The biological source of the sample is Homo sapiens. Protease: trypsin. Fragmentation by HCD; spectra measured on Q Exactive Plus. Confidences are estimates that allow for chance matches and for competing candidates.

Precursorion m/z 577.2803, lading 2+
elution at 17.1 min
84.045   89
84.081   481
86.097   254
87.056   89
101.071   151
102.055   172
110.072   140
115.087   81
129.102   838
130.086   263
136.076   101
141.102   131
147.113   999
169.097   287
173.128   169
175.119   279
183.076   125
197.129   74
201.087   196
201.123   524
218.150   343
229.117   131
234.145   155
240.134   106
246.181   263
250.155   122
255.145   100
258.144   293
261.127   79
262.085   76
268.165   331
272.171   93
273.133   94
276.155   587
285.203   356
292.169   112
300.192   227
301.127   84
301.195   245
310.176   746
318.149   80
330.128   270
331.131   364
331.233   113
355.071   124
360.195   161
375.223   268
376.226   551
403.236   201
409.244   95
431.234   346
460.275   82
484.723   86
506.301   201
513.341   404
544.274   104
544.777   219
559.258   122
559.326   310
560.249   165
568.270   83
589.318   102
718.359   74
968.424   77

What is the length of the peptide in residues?
9 amino acid residues.

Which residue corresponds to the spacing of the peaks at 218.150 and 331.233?
With a residue mass of 113.084, leucine or isoleucine (L/I) matches the gap of 113.083.

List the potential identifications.
* RKC(triox)EEEIAK - very likely

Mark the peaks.
84.045 -> immonium E-H2O; 84.081 -> immonium K-NH3; 86.097 -> immonium L/I; 102.055 -> immonium E; 129.102 -> y1-H2O; 130.086 -> y1-NH3; 147.113 -> y1; 201.123 -> y2-NH3; 218.150 -> y2; 285.203 -> b2; 331.233 -> y3; 460.275 -> y4; 568.270 -> prec-H2O++; 589.318 -> y5; 718.359 -> y6